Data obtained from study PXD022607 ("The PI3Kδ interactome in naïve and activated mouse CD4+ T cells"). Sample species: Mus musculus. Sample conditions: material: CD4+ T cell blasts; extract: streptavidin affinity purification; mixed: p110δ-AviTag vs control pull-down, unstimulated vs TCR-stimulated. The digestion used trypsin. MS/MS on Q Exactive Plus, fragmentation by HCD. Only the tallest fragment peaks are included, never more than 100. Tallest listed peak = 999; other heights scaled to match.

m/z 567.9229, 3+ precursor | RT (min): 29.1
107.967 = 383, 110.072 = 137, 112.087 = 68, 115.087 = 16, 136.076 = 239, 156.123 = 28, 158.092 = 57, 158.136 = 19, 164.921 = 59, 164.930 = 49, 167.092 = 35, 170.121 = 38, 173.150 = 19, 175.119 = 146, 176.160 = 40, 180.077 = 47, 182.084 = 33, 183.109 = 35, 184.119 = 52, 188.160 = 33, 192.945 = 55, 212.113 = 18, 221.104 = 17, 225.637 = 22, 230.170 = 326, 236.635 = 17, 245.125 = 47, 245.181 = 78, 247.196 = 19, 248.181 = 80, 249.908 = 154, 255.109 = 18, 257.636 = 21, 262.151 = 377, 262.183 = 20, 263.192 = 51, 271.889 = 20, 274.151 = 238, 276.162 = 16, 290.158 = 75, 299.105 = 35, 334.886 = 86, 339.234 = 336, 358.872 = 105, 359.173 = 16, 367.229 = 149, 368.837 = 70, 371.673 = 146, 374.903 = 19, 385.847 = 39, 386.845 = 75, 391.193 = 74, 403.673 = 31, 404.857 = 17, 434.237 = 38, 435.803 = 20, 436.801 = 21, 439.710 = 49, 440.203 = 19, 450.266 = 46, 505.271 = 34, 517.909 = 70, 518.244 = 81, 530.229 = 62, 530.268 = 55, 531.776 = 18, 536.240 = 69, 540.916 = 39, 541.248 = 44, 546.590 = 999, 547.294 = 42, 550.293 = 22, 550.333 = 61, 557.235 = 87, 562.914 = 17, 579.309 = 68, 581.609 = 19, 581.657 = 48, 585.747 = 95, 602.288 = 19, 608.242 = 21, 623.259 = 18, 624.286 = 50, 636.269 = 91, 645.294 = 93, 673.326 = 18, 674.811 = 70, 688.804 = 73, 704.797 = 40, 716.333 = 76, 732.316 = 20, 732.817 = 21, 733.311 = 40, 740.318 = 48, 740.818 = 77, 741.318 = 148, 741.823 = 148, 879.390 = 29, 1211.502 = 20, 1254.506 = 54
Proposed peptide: (+229.16)-HM(+15.99)EM(+31.99)YADRESR (90%)
Mods: a TMT 6/10/11-plex tag on the N-terminus, oxidation on M2 and dioxidation on M4
Theoretical neutral mass: 1700.7449 Da
Backbone bonds with an ion: 8 of 10
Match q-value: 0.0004
Source protein: Acetyl-CoA carboxylase 1 (Acaca, Q5SWU9)
Marked peaks:
  175.119 y_1
  262.151 y_2
  391.193 y_3
  547.294 y_4
  274.151 y_4^2
  530.229 y_8^2
  367.229 b_1
  184.119 b_1^2
  257.636 b_2^2
  403.673 b_4^2
  158.092 y_1-NH3
  245.125 y_2-NH3
  530.268 y_4-NH3
  645.294 y_5-NH3
  716.333 y_6-NH3
  879.390 y_7-NH3
  439.710 y_7-H2O^2
  440.203 y_7-NH3^2
  585.747 y_9-H2O^2
  450.266 b_2-CH4SO
  579.309 b_3-CH4SO
  339.234 a_1
  546.590 p-CH4SO^3
  110.072 imm(H)
  112.087 imm(R-NH3)
  136.076 imm(Y)
  230.170 cleaved tag